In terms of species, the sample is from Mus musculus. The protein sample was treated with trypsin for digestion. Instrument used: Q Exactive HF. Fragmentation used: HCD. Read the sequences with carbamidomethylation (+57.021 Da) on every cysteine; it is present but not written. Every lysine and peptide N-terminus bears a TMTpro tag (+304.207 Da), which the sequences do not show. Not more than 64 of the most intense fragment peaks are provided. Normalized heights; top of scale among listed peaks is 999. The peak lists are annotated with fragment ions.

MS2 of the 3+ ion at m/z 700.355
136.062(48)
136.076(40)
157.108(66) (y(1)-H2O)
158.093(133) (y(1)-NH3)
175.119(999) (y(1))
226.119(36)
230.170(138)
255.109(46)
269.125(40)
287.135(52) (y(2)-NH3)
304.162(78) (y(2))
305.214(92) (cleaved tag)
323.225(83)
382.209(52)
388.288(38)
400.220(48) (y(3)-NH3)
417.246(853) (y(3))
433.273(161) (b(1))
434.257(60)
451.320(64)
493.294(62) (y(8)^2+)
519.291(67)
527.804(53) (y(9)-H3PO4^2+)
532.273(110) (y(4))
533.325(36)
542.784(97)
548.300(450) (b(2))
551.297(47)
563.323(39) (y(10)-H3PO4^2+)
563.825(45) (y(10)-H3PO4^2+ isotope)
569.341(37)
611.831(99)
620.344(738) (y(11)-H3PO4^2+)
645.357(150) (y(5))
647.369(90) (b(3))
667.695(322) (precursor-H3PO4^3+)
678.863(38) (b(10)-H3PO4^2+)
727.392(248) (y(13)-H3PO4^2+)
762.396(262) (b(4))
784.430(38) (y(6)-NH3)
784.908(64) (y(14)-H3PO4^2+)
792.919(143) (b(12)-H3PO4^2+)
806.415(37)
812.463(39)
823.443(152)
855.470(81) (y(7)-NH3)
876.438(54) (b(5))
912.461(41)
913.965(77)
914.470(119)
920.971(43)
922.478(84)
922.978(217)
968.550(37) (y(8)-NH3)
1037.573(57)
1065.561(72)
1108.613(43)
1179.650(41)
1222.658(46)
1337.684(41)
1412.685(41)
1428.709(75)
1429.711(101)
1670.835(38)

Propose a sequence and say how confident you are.
1. QDVDNAS[+79.9663]LARLDLER	very high, 99%

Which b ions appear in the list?
b1, b2, b3, b4 and b5.

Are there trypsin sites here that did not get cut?
n = 1; after R10.

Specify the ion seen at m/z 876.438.
The identity of the m/z 876.438 peak is b(5): the first 5 residues (QDVDN), charge 1+.